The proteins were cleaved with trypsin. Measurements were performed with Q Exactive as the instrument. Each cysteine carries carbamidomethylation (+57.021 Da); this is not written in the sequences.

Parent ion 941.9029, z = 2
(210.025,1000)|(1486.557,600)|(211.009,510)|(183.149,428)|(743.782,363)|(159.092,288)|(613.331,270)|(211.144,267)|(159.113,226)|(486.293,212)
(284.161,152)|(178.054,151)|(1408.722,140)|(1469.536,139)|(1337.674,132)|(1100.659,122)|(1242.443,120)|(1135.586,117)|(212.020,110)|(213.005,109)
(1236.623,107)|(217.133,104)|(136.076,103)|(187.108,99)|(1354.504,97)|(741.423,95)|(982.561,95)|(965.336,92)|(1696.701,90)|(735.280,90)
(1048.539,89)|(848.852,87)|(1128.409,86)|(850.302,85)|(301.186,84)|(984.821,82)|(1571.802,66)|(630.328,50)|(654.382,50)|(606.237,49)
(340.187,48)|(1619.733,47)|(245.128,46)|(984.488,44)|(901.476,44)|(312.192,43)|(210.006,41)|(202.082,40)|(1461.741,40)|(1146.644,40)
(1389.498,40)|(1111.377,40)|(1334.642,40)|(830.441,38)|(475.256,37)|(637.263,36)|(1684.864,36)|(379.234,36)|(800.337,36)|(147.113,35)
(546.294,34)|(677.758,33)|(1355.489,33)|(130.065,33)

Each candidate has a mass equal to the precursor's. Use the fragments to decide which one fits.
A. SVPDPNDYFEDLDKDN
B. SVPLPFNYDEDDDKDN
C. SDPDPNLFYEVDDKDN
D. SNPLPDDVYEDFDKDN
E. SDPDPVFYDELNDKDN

Selected: B, SVPLPFNYDEDDDKDN. Matching the b and y ions to the spectrum gives 6 for A, 13 for B, 1 for C, 1 for D and 0 for E.

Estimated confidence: 0.98
Annotated peaks: 606.237 y5, 850.302 y7, 965.336 y8, 1128.409 y9, 1242.443 y10, 1389.498 y11, 1486.557 y12, 743.782 y12++, 800.337 y13++, 1696.701 y14, 848.852 y14++, 187.108 b2, 284.161 b3, 1111.377 y9-NH3, 1469.536 y12-NH3, 735.280 y12-NH3++, 379.234 b4-H2O, 159.113 a2, 637.263 int PFNYD, 136.076 imm(Y)
Another precursor seems to contribute: TPIYATTSFATVAVGNNR/2 at m/z 941.99, with 312.192 b3, 475.256 b4, 546.294 b5, 630.328 y6, 1135.586 y11, 1337.674 y13, 1408.722 y14, 1684.864 y16